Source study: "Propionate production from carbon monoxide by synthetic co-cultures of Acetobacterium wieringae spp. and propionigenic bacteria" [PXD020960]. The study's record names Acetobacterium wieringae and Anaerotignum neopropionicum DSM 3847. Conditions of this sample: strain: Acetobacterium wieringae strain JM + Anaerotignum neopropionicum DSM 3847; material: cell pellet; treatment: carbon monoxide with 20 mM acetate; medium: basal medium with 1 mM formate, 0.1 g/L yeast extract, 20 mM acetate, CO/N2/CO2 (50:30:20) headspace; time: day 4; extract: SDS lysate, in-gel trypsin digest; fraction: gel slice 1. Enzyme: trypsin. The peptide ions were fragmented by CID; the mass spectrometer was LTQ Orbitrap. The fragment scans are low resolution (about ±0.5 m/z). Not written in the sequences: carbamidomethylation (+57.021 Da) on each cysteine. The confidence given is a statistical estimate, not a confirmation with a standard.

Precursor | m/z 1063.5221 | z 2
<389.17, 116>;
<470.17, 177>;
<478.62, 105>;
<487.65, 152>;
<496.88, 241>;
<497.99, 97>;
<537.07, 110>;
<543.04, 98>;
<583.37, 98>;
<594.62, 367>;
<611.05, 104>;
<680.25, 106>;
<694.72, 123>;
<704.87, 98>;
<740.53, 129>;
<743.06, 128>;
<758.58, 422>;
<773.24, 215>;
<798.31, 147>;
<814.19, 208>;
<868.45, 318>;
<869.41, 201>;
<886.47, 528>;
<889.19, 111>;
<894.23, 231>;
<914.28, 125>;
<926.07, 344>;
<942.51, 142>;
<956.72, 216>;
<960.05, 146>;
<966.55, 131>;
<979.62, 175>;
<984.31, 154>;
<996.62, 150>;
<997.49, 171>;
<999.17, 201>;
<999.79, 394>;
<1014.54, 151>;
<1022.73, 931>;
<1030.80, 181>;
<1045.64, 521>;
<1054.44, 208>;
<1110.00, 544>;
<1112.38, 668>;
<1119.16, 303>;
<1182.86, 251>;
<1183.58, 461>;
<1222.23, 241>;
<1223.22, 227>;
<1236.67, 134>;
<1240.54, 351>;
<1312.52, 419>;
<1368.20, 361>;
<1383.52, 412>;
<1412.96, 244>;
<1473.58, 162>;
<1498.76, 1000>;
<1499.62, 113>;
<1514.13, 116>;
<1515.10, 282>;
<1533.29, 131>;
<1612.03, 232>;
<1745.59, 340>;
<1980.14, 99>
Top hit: QDTGIIDAEALIQYVDSM(ox)K
Est. probability: 0.99
Also possible: none close
Explained intensity: 36%
Taxon: Anaerotignum neopropionicum
Residues the ladder does not order: Q1-I6, Y14-K19
Fragment ions:
<389.17, 116> "unassigned";
<470.17, 177> "unassigned";
<478.62, 105> "unassigned";
<487.65, 152> "unassigned";
<496.88, 241> "unassigned";
<497.99, 97> "unassigned";
<537.07, 110> "unassigned";
<543.04, 98> "unassigned";
<583.37, 98> "y10-H2O++";
<594.62, 367> "unassigned";
<611.05, 104> "unassigned";
<680.25, 106> "unassigned";
<694.72, 123> "unassigned";
<704.87, 98> "unassigned";
<740.53, 129> "unassigned";
<743.06, 128> "unassigned";
<758.58, 422> "y6+";
<773.24, 215> "unassigned";
<798.31, 147> "unassigned";
<814.19, 208> "b8+";
<868.45, 318> "unassigned";
<869.41, 201> "unassigned";
<886.47, 528> "y7+";
<889.19, 111> "unassigned";
<894.23, 231> "unassigned";
<914.28, 125> "unassigned";
<926.07, 344> "unassigned";
<942.51, 142> "unassigned";
<956.72, 216> "unassigned";
<960.05, 146> "unassigned";
<966.55, 131> "unassigned";
<979.62, 175> "unassigned";
<984.31, 154> "unassigned";
<996.62, 150> "unassigned";
<997.49, 171> "b10-NH3+";
<999.17, 201> "unassigned";
<999.79, 394> "y18++ or y8+";
<1014.54, 151> "b10+";
<1022.73, 931> "unassigned";
<1030.80, 181> "unassigned";
<1045.64, 521> "unassigned";
<1054.44, 208> "p-H2O++";
<1110.00, 544> "unassigned";
<1112.38, 668> "y9+";
<1119.16, 303> "unassigned";
<1182.86, 251> "unassigned";
<1183.58, 461> "y10+";
<1222.23, 241> "unassigned";
<1223.22, 227> "unassigned";
<1236.67, 134> "unassigned";
<1240.54, 351> "b12+";
<1312.52, 419> "y11+";
<1368.20, 361> "unassigned";
<1383.52, 412> "y12+";
<1412.96, 244> "unassigned";
<1473.58, 162> "unassigned";
<1498.76, 1000> "y13+";
<1499.62, 113> "y13+ isotope";
<1514.13, 116> "unassigned";
<1515.10, 282> "unassigned";
<1533.29, 131> "unassigned";
<1612.03, 232> "unassigned";
<1745.59, 340> "unassigned";
<1980.14, 99> "b18+ or y18-H2O+"